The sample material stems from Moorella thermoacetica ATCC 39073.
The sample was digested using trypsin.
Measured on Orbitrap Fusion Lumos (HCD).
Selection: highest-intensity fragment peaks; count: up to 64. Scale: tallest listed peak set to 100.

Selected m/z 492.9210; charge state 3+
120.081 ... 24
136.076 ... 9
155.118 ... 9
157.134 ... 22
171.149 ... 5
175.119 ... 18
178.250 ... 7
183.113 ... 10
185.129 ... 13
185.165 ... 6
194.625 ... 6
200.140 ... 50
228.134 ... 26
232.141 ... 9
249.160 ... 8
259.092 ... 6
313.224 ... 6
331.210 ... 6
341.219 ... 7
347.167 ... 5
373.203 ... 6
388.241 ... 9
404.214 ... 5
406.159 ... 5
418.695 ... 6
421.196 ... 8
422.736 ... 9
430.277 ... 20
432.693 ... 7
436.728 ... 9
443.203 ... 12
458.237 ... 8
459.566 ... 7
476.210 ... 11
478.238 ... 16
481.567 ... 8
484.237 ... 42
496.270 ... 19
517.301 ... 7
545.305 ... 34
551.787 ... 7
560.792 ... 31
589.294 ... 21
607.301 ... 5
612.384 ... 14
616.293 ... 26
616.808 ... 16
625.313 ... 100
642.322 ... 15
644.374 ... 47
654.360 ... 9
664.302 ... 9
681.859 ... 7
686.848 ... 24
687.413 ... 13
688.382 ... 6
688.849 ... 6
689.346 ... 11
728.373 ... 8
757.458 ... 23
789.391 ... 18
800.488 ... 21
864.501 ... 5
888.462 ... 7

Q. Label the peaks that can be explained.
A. y1 +R 175.119, y3 +GR 388.241, y3++ 194.625, y6++ +LED 373.203, y7++ +V 422.736, y8++ +F 496.270, y9++ +E 560.792, y10++ +E 625.313, y11++ +I 681.859, b2 +NI 228.134, y6-NH3 728.373, y9-H2O++ 551.787, a2 200.140, internal EEF 406.159, imm(F) 120.081

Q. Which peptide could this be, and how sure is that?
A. {"NIEEFVLEDGRR": 0.99}